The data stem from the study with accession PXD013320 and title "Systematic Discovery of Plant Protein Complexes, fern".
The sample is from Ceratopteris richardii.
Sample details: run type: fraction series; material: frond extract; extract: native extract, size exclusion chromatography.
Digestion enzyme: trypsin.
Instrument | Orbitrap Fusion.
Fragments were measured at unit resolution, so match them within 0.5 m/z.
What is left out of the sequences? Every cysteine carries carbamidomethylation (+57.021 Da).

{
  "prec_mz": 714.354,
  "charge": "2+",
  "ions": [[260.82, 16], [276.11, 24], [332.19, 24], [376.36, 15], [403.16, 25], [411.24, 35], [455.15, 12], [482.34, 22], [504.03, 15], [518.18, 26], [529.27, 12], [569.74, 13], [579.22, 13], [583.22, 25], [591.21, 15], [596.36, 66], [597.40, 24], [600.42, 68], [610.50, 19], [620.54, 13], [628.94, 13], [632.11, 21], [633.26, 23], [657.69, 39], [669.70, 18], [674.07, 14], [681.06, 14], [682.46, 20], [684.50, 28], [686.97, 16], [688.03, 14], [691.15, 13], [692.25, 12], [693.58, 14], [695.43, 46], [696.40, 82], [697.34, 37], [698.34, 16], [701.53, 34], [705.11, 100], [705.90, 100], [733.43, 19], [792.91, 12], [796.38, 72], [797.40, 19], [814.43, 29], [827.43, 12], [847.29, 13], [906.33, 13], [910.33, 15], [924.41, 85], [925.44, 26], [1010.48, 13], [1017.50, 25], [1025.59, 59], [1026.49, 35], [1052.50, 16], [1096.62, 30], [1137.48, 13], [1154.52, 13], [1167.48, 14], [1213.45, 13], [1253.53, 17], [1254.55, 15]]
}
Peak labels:
411.24: y3
482.34: y4
596.36: y5
597.40: y5 13C
600.42: y10 2+
657.69: y11 2+
695.43: y6
705.11: prec-H2O 2+
733.43: b6
796.38: y7
797.40: y7 13C
814.43: b7-H2O
924.41: y8
925.44: y8 13C
1017.50: b9
1052.50: y9
1137.48: b10-NH3
1154.52: b10
1253.53: b11
1254.55: b11 13C
First choice: (+42.01)-ADFQQTVNAHVR
Probability correct: 99%
Lower-ranked matches: n/a
Modified residues: acetylation on the N-terminus | Calculated monoisotopic mass: 1426.6953 Da | Explained intensity: 43% | Organism: Ceratopteris richardii | Neutral mass: 1426.693 Da